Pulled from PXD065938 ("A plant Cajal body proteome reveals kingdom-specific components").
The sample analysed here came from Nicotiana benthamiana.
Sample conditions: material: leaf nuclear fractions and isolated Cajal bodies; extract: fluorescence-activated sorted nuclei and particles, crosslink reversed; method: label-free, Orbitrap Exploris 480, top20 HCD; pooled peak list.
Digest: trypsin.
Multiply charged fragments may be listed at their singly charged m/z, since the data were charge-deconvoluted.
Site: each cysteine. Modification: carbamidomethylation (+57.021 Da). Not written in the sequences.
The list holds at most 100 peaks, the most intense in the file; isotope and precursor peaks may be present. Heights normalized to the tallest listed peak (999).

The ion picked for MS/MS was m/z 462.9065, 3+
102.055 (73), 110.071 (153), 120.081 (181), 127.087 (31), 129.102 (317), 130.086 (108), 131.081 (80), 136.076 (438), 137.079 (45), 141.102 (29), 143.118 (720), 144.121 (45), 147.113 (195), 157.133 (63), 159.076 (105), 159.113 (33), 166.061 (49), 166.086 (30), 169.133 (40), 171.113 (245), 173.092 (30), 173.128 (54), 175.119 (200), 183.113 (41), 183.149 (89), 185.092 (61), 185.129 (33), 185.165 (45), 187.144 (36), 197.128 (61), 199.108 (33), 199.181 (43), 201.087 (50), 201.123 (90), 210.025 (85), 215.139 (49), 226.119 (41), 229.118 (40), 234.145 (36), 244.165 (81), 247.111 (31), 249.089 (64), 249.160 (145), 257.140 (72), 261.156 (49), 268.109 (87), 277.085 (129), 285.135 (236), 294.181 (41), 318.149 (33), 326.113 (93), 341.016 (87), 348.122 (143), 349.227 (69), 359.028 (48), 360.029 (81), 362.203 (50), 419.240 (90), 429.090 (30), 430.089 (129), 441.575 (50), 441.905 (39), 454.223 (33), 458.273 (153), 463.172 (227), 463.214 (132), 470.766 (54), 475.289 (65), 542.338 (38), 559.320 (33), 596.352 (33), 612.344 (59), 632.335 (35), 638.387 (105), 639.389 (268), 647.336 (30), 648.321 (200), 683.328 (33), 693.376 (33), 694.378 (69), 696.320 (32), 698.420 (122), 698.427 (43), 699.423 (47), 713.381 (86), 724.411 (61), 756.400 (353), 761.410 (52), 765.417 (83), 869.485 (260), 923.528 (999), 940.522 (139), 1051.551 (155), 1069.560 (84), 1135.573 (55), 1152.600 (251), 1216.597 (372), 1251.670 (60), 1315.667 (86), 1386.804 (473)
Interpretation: AVM(ox)EALGSHLTNK
How sure: 0.99
Competing matches: none close
Modifications: oxidation on M3
Molecular formula: C58H99N17O20S
Precursor error: +0.3 ppm
Share of listed intensity explained: 37%
Explained peaks:
| m/z | ion |
|---|---|
| 147.113 | y1 |
| 261.156 | y2 |
| 131.081 | y2++ |
| 362.203 | y3 |
| 475.289 | y4 |
| 612.344 | y5 |
| 756.400 | y7 |
| 869.485 | y8 |
| 940.522 | y9 |
| 470.766 | y9++ |
| 1069.560 | y10 |
| 1216.597 | y11 |
| 1315.667 | y12 |
| 171.113 | b2 |
| 318.149 | b3 |
| 129.102 | y1-H2O |
| 130.086 | y1-NH3 |
| 173.092 | y3-NH3++ |
| 1051.551 | y10-H2O |
| 1152.600 | y11-CH4SO |
| 1251.670 | y12-CH4SO |
| 143.118 | a2 |
| 441.575 | precursor-CH4SO+++ |
| 348.122 | internal-M(ox)EA |
| 102.055 | imm. E |
| 110.071 | imm. H |
| 144.121 | a2 13C |
| 441.905 | precursor-CH4SO+++ 13C |